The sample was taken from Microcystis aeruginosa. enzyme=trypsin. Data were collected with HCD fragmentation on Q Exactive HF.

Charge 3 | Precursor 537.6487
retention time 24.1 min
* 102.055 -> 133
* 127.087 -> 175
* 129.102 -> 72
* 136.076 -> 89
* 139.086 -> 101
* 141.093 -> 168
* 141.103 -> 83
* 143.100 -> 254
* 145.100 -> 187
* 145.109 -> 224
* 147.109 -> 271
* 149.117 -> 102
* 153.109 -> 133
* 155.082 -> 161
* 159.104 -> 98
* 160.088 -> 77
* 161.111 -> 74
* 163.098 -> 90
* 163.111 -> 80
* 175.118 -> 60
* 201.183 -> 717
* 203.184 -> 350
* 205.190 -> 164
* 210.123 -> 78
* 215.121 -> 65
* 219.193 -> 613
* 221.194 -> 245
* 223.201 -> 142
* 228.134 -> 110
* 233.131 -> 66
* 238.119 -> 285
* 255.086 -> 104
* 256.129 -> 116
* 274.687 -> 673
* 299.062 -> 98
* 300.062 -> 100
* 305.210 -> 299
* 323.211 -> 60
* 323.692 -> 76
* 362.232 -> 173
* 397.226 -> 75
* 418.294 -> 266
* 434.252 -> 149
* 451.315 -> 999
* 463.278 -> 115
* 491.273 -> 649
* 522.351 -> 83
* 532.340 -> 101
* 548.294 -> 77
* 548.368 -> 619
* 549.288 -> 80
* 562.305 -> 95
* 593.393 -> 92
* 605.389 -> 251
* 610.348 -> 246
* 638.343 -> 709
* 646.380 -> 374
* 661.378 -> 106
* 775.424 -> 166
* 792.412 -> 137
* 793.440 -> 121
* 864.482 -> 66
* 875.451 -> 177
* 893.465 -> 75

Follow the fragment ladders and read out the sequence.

The precursor is at m/z 537.6487, its charge is 3+, and its neutral mass is 1609.924 Da.

y ions, from the C-terminus, starting at water plus a proton (19.018):
y1 451.315: +432.297 = K(+304.21)
y2 548.368: +97.053 = P
y3 605.389: +57.021 = G
End of the y ladder to MH+: 1005.54 = a gap, left open

b fragments, read from the N-terminus, starting with one proton (1.007):
b1 362.232: +361.225 = G with the terminal +304.21
b2 491.273: +129.041 = E
b3 638.343: +147.070 = F
b5 792.412: +154.069 = a mass that would fit G + P
b6 893.465: +101.053 = T

Across the two ladders, b 893.465 to the complement of y 605.389: 113.08 = L/I

Partial sequence: [iTRAQ8plex]-GEF[154.069 Da]TLGPK[iTRAQ8plex]. L = Leu or Ile.

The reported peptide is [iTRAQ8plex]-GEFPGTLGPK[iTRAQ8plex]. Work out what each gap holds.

154.069 = PG (calculated 154.074)
The peptide's calculated mass is 1609.929 Da.

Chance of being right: 0.99
Assigned peaks:
y1+	451.32
b3+	638.34
y2++	274.69
b2+	491.27
y2+	548.37
intact tag	305.21
int PGT-H2O	238.12
y3+	605.39
a3+	610.35
b6-H2O+	875.45
b1+	362.23
b5+	792.41
immonium E	102.06
int PGT	256.13
a2+	463.28
b6+	893.47